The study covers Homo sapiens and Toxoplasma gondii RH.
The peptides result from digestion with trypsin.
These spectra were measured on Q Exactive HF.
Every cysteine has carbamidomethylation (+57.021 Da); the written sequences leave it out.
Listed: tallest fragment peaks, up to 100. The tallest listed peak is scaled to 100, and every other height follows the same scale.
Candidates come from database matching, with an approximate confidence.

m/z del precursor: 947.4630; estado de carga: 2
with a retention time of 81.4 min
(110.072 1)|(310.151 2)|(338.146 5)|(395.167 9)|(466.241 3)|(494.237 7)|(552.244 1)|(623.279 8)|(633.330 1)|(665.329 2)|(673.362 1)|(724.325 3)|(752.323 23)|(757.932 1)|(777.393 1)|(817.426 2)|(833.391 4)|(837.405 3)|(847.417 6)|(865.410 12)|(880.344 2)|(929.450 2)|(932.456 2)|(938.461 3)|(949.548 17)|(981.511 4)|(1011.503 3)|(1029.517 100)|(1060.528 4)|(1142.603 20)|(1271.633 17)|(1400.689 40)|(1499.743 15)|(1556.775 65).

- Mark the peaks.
  673.362  y7
833.391  y8 +C
932.456  y9 +V
1029.517  y10 +P
1142.603  y11 +I
1271.633  y12 +E
1400.689  y13 +E
1499.743  y14 +V
1556.775  y15 +G
847.417  y16^2+ +H
338.146  b3 +[Acetyl]-SAH
395.167  b4 +G
494.237  b5 +V
623.279  b6 +E
752.323  b7 +E
865.410  b8 +I
1011.503  y10-H2O
310.151  a3
466.241  a5
724.325  a7
837.405  a8
938.461  p-H2O^2+
110.072  Imm-H

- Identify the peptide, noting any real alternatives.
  {"[Acetyl]-SAHGVEEIPVCSVSAGPR": "secure, 99%"}

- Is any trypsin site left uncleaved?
  No missed cleavages.

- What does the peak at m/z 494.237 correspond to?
  m/z 494.237 represents b5, namely the first 5 residues (SAHGV), charge 1+.

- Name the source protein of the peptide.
  Ubiquitin-fold modifier-conjugating enzyme 1 (BN1205_034380, B9PSI8, Toxoplasma gondii), residues 2 to 19.

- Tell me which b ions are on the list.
  b3, b4, b5, b6, b7 and b8.